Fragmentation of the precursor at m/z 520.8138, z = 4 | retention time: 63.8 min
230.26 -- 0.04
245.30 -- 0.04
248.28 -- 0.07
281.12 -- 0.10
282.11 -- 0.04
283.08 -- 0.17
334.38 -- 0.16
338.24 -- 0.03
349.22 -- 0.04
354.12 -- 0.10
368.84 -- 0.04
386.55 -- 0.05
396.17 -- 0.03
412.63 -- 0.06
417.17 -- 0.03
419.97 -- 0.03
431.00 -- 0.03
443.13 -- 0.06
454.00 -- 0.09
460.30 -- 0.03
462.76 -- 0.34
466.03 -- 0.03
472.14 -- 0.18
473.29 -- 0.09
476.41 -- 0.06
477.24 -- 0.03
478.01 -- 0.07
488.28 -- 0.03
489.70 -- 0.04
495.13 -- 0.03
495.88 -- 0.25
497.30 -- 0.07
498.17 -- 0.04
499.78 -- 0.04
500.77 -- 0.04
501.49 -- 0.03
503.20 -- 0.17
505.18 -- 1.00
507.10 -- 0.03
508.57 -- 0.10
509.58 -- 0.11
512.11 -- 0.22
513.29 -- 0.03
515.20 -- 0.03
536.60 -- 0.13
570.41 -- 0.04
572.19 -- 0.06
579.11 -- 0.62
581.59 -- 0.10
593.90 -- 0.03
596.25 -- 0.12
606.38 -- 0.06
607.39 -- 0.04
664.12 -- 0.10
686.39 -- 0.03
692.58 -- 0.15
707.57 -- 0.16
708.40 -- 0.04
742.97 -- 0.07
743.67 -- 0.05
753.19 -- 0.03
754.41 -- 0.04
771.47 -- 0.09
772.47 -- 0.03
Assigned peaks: 334.38 [y(4)^2]; 505.18 [y(7)^2]; 579.11 [y(8)^2]; 664.12 [y(9)^2]; 692.58 [y(10)^2]; 495.88 [y(11)^3]; 497.30 [b(3)]; 596.25 [b(4)]; 754.41 [b(6)]; 462.76 [b(7)^2]; 707.57 [b(11)^2]; 472.14 [b(11)^3]; 454.00 [b(7)-H2O^2]; 536.60 [b(8)^2 or b(13)^3]
Proposed sequence: (tmt)-APVVTGK(ac)FGERPPPK(tmt) (firm)
Calculated mass: 2079.2246 Da
Precursor mass error: +0.7 ppm
Intensity explained: 54%
Bonds covered: 7 of 14
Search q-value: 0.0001

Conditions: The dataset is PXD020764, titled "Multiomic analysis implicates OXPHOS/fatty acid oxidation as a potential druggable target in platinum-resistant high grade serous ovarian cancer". The sample analysed here came from Homo sapiens. Experimental condition: material: cells; health: high grade serous ovarian cancer; extract: acetyl-lysine peptide enrichment (acetylome); multiplexed conditions: cell line pairs (platinum-sensitive and resistant), carboplatin 8 h, 24 h or vehicle, plus bridge channel. The digesting enzyme was trypsin. Acquisition: CID on Orbitrap Fusion. Fragment tolerance: 0.5 m/z.